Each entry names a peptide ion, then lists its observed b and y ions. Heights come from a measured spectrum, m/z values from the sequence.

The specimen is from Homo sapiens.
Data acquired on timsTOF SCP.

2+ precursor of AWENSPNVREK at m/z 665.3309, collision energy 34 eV
258.124 | 475 "b(2)"
276.155 | 366 "y(2)"
432.257 | 381 "y(3)"
501.209 | 480 "b(4)"
588.241 | 336 "b(5)"
645.368 | 326 "y(5)"
742.421 | 999 "y(6)"
829.453 | 282 "y(7)"
943.496 | 139 "y(8)"
1072.538 | 307 "y(9)"

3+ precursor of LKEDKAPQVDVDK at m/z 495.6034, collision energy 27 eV
262.140 | 396 "y(2)"
343.198 | 698 "b(6)++"
361.208 | 184 "y(3)"
391.724 | 681 "b(7)++"
476.235 | 296 "y(4)"
500.277 | 692 "y(9)++"
557.791 | 491 "y(10)++"
562.801 | 312 "b(10)++"
575.304 | 714 "y(5)"
614.351 | 268 "b(5)"
622.312 | 999 "y(11)++"
669.849 | 692 "b(12)++"
685.388 | 179 "b(6)"
686.359 | 413 "y(12)++"
703.362 | 329 "y(6)"
800.415 | 318 "y(7)"
871.452 | 413 "y(8)"
910.499 | 156 "b(8)"

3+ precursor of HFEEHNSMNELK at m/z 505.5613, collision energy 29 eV
260.197 | 754 "y(2)"
340.643 | 999 "b(5)++"
414.177 | 537 "b(3)"
486.732 | 646 "y(8)++"
506.701 | 231 "b(8)++"
543.220 | 380 "b(4)"
563.722 | 761 "b(9)++"
628.243 | 605 "b(10)++"
680.279 | 387 "b(5)"
689.309 | 707 "y(11)++"
721.355 | 517 "y(6)"
835.398 | 374 "y(7)"
881.354 | 306 "b(7)"
1126.437 | 503 "b(9)"

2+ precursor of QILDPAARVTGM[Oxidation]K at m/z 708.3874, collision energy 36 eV
242.150 | 623 "b(2)"
294.148 | 719 "y(2)"
355.234 | 376 "b(3)"
452.217 | 496 "y(4)"
470.261 | 695 "b(4)"
709.388 | 999 "b(7)"
946.514 | 320 "y(9)"
1174.625 | 384 "y(11)"

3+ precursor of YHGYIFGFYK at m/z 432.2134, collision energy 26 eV
358.151 | 934 "b(3)"
493.232 | 831 "b(8)++"
514.266 | 999 "y(4)"
521.214 | 672 "b(4)"
634.298 | 952 "b(5)"
661.334 | 196 "y(5)"

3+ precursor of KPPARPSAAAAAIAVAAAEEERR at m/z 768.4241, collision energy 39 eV
331.220 | 392 "y(2)"
430.715 | 103 "y(7)++"
515.767 | 573 "y(9)++"
545.312 | 336 "b(12)++"
601.854 | 999 "b(13)++"
637.372 | 366 "b(14)++"
718.348 | 413 "y(5)"
722.425 | 465 "b(16)++"
877.463 | 530 "y(18)++"
987.026 | 90 "b(21)++"
1089.616 | 547 "b(12)"
1101.565 | 52 "y(10)"
1443.843 | 39 "b(16)"

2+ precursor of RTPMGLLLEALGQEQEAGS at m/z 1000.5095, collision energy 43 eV
491.210 | 783 "y(5)"
620.252 | 690 "y(6)"
656.355 | 402 "b(6)"
769.439 | 793 "b(7)"
805.332 | 999 "y(8)"
882.523 | 639 "b(8)"
989.453 | 968 "y(10)"
1195.687 | 340 "b(11)"
1252.708 | 515 "b(12)"

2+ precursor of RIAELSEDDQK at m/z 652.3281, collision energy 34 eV
341.230 | 576 "b(3)"
390.198 | 558 "y(3)"
470.272 | 576 "b(4)"
505.225 | 657 "y(4)"
583.356 | 684 "b(5)"
670.388 | 639 "b(6)"
799.431 | 639 "b(7)"
1029.485 | 999 "b(9)"
1157.543 | 81 "b(10)"

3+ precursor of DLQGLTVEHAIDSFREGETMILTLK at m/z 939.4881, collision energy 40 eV
229.118 | 949 "b(2)"
357.177 | 500 "b(3)"
414.198 | 439 "b(4)"
527.282 | 472 "b(5)"
762.908 | 999 "y(13)++"
820.422 | 627 "y(14)++"
1045.533 | 616 "y(18)++"
1095.067 | 383 "y(19)++"

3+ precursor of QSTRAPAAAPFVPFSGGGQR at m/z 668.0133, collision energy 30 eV
392.209 | 999 "b(8)++"
561.274 | 917 "y(6)"
681.352 | 432 "y(14)++"
708.342 | 362 "y(7)"
783.411 | 526 "b(8)"
805.395 | 847 "y(8)"
854.448 | 467 "b(9)"
904.464 | 146 "y(9)"
1148.585 | 427 "y(11)"

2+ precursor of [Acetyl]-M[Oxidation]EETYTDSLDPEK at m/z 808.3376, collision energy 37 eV
319.096 | 999 "b(2)"
373.208 | 631 "y(3)"
448.138 | 419 "b(3)"
488.235 | 731 "y(4)"
549.186 | 486 "b(4)"
601.319 | 564 "y(5)"
712.249 | 441 "b(5)"
803.378 | 380 "y(7)"
813.297 | 524 "b(6)"
904.426 | 636 "y(8)"
928.324 | 514 "b(7)"
1067.489 | 536 "y(9)"
1168.537 | 318 "y(10)"

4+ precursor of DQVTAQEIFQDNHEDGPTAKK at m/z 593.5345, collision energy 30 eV
244.093 | 304 "b(2)"
275.208 | 255 "y(2)"
343.161 | 341 "b(3)"
444.209 | 325 "b(4)"
491.751 | 148 "y(9)++"
515.246 | 325 "b(5)"
544.345 | 200 "y(5)"
548.773 | 606 "y(10)++"
601.367 | 205 "y(6)"
606.286 | 377 "y(11)++"
643.305 | 273 "b(6)"
670.315 | 593 "y(12)++"
716.394 | 57 "y(7)"
743.850 | 999 "y(13)++"
772.347 | 362 "b(7)"
800.392 | 507 "y(14)++"
845.436 | 120 "y(8)"
864.913 | 419 "y(15)++"
885.431 | 68 "b(8)"
928.942 | 200 "y(16)++"
964.461 | 161 "y(17)++"
982.495 | 174 "y(9)"
1014.985 | 135 "y(18)++"
1096.538 | 112 "y(10)"
1211.565 | 166 "y(11)"
1339.624 | 101 "y(12)"

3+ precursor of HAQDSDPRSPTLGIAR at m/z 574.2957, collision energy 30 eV
452.189 | 188 "b(4)"
534.320 | 999 "y(10)++"
539.221 | 284 "b(5)"
635.349 | 354 "y(12)++"
653.313 | 332 "b(12)++"
654.248 | 730 "b(6)"
727.446 | 225 "y(7)"
756.892 | 358 "y(14)++"
814.478 | 217 "y(8)"

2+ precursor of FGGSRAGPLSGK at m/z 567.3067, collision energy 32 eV
262.119 | 363 "b(3)"
291.166 | 481 "y(3)"
404.250 | 431 "y(4)"
501.303 | 350 "y(5)"
505.252 | 322 "b(5)"
558.325 | 350 "y(6)"
576.289 | 418 "b(6)"
629.362 | 595 "y(7)"
633.310 | 363 "b(7)"
730.363 | 41 "b(8)"
785.463 | 340 "y(8)"
843.447 | 999 "b(9)"
872.495 | 227 "y(9)"
929.516 | 41 "y(10)"
930.479 | 295 "b(10)"
986.538 | 195 "y(11)"
987.501 | 527 "b(11)"